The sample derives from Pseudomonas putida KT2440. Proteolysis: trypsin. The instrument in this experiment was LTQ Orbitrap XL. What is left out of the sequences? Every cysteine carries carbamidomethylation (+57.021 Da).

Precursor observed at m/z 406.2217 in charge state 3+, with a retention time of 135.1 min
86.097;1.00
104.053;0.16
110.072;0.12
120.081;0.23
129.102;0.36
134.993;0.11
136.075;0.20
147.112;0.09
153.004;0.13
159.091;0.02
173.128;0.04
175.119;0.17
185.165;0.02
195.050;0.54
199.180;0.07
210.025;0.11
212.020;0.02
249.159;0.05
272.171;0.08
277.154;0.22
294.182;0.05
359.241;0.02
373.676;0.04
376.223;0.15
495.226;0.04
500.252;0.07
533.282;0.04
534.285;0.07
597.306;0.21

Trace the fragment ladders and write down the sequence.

Precursor (3+) at m/z 406.2217: neutral mass 1215.643 Da.

We read the y series from the C-terminus, starting from water plus a proton (19.018):
y1 175.119: +156.101 = R
y2 272.171: +97.052 = P
y4 500.252: +228.081 = a gap (could be M + P, or N + N, in either order)
y5 597.306: +97.054 = P
Whole peptide (MH+) minus the last y ion: 619.34 = a stretch of undetermined residues

Start at 1.007 (a proton) and follow the b series from the N-terminus:
b2 277.154: +276.147 = a gap (could be L/I + Y, in either order)
b3 376.223: +99.069 = V

The complement of y 597.306 lies 244.13 from b 376.223: a gap (could be F + P, or L/I + M, in either order)

Sequence with mass gaps: {276.147}V{244.13}P{228.081}PR.

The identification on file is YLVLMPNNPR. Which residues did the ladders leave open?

The gap of 276.147 is YL, calculated 276.147.
The gap of 244.13 is LM, calculated 244.125.
The gap of 228.081 is NN, calculated 228.086.
Peptide mass: 1215.643 Da (calculated).

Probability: 99%
Peaks accounted for: 175.119 (y1); 272.171 (y2); 500.252 (y4); 597.306 (y5); 277.154 (b2); 376.223 (b3); 249.159 (a2); 86.097 (imm L/I); 104.053 (imm M); 136.075 (imm Y)